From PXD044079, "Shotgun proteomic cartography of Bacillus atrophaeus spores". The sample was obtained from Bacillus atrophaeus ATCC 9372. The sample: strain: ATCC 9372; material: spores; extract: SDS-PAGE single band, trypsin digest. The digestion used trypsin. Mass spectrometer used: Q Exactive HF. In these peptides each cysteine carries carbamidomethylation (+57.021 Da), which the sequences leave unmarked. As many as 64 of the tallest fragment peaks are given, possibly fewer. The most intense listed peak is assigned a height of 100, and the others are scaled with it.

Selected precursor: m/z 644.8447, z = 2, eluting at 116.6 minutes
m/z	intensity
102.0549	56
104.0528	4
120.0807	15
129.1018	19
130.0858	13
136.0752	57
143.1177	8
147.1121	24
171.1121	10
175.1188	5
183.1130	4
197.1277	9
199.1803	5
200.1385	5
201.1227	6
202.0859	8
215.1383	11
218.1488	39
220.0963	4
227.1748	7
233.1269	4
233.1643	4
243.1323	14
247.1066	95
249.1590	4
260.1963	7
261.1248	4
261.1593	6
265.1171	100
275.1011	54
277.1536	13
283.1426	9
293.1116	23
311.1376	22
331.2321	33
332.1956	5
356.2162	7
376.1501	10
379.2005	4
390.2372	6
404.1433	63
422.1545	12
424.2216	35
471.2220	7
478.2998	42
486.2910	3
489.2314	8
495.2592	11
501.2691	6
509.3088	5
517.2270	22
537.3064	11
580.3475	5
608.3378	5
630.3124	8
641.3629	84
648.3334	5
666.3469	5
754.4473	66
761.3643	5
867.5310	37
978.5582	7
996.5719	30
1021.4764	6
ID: EYELLYFLAK
Estimated probability: 99%
Modifications: none
Monoisotopic mass: 1287.6751 Da
Precursor error: -0.2 ppm
Intensity explained: 81%
Cleavages seen: 8 of 9
Source protein: Two-component response regulator (BATR1942_09440, A0ABM5LYA2)
Residues: 167-176
Protein's organism: Bacillus atrophaeus
Fragment assignments:
mz,ion
265.1171,a2
641.3629,y5
754.4473,y6
404.1433,b3-H2O
136.0752,imm(Y)
102.0549,a1
275.1011,b2-H2O
478.2998,y4
218.1488,y2
867.5310,y7
424.2216,int(LYF)
331.2321,y3
996.5719,y8
147.1121,y1
293.1116,b2
517.2270,b4-H2O
311.1376,int(YF)
129.1018,y1-H2O
120.0807,imm(F)
243.1323,int(EL)
277.1536,int(LY)
130.0858,y1-NH3
422.1545,b3
537.3064,int(LLYF)
495.2592,int(YFLA)
215.1383,int(EL-CO)
283.1426,int(YF-CO)
630.3124,b5-H2O
978.5582,y8-H2O
356.2162,int(ELL)
227.1748,int(LL)
201.1227,y2-NH3
390.2372,int(LLY)
261.1593,int(FL)
332.1956,int(FLA)
199.1803,int(LL-CO)
200.1385,y2-H2O
233.1643,int(FL-CO)
249.1590,int(LY-CO)